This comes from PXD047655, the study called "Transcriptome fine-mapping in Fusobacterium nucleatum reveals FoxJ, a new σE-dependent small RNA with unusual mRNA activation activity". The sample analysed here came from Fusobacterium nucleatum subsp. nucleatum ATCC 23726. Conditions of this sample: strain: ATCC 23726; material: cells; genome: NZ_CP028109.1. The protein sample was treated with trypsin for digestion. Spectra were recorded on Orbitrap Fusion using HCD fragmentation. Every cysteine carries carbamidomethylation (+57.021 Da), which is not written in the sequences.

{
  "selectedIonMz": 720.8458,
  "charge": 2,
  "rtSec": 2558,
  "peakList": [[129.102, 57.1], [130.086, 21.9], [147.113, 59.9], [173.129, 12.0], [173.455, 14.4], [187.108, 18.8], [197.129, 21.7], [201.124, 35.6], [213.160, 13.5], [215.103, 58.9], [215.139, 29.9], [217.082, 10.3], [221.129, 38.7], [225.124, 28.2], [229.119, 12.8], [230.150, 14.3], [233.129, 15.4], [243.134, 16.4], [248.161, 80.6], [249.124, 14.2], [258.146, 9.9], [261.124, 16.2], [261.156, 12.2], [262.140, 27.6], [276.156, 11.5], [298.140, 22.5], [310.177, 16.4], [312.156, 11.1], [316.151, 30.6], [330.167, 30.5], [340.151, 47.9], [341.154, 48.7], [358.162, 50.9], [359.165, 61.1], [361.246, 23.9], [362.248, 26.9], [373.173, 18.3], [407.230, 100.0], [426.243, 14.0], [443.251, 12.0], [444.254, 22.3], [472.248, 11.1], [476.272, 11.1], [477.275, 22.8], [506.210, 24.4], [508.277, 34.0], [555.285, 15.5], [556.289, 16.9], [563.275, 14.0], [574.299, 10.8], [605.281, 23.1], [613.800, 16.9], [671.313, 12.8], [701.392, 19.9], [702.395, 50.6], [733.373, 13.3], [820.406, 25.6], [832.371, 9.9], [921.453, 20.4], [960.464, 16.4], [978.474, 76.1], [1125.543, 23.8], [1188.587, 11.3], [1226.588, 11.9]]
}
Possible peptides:
1. VDTFGTSKVDEDK (99%)
PTMs: none
Molecular formula: C61H97N15O25
Matched intensity: 35%
Bond coverage: 11 of 12
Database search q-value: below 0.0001
Neutral mass: 1439.677 Da
Order taken from the database: D10-E11
Marked peaks:
- 978.474: y9
- 147.113: y1
- 215.103: b2
- 129.102: y1-H2O
- 316.151: b3
- 262.140: y2
- 820.406: y7
- 506.210: y4
- 1125.543: y10
- 605.281: y5
- 298.140: b3-H2O
- 130.086: y1-NH3
- 921.453: y8
- 187.108: a2
- 373.173: y3-H2O
- 613.800: y11 2+
- 960.464: y9-H2O
- 563.275: y10 2+
- 733.373: y6
- 671.313: y12 2+
- 1226.588: y11